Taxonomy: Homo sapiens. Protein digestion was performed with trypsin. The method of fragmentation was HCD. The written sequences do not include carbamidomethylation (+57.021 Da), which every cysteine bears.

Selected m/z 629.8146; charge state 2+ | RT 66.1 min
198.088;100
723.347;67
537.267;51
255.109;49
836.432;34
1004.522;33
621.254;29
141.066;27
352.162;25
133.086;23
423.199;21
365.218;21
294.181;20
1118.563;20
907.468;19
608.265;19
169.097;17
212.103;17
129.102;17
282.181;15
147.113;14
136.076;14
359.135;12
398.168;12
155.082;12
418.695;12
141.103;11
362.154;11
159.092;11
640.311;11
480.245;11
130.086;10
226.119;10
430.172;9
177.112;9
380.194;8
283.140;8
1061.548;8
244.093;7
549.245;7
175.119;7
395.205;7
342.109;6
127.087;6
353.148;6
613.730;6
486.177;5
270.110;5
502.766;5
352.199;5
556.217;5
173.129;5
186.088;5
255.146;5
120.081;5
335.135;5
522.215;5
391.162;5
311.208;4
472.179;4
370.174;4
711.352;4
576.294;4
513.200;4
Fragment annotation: 147.113 y_1+, 294.181 y_2+, 365.218 y_3+, 480.245 y_4+, 537.267 y_5+, 723.347 y_6+, 836.432 y_7+, 907.468 y_8+, 1004.522 y_9+, 502.766 y_9++, 1061.548 y_10+, 1118.563 y_11+, 141.066 b_1+, 198.088 b_2+, 255.109 b_3+, 352.162 b_4+, 423.199 b_5+, 129.102 y_1-H2O+, 130.086 y_1-NH3+, 395.205 a_5+, 127.087 int. GP-CO, 141.103 int. PA-CO, 155.082 int. GP, 169.097 int. PA, 212.103 int. GGP, 226.119 int. GPA, 244.093 int. GDA, 282.181 int. PAL, 283.140 int. GGPA, 359.135 int. WGD, 391.162 int. GDAF, 430.172 int. WGDA, 640.311 int. PALWGD, 120.081 imm(F), 159.092 imm(W)
Candidates:
#1 [Carbamyl]-PGGPALWGDAFK: 0.99
Modifications: carbamylation on the N-terminus
Monoisotopic mass: 1257.6142 Da
Intensity explained: 75%
Cleavages seen: 11 of 11
Species: Homo sapiens
Neutral mass: 1257.615 Da
Stretches of unproven order: none